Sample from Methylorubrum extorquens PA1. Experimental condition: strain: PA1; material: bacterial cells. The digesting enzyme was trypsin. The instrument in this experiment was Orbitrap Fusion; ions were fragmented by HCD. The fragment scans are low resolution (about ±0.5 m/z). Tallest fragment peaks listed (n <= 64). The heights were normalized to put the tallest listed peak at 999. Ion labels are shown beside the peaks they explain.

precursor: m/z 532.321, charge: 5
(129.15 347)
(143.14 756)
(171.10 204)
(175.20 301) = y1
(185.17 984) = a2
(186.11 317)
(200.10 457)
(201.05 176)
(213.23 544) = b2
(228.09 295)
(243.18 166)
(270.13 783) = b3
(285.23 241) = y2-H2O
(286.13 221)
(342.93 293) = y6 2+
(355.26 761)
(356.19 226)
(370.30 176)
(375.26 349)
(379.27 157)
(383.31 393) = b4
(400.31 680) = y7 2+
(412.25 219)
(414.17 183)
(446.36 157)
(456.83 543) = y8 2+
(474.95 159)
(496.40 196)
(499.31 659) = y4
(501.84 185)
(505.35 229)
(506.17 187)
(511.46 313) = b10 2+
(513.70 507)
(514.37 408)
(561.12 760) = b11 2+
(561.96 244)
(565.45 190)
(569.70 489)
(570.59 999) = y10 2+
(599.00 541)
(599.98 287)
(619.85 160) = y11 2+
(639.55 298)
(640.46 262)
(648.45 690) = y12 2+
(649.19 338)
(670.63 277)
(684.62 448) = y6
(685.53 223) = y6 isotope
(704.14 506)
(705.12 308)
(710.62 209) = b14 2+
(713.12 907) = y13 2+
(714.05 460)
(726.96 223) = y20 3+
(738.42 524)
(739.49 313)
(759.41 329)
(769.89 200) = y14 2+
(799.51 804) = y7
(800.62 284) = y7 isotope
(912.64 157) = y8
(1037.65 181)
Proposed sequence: VIGLPGDKIQVIEGVLNIN(deam)GKPVKR [highly likely]
Modified residues: deamidation on N19
Monoisotopic mass: 2656.5640 Da
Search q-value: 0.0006
Residues whose order the peaks leave open: V1-I2, G6-Q10, L16-N17, G20-K21, P22-K24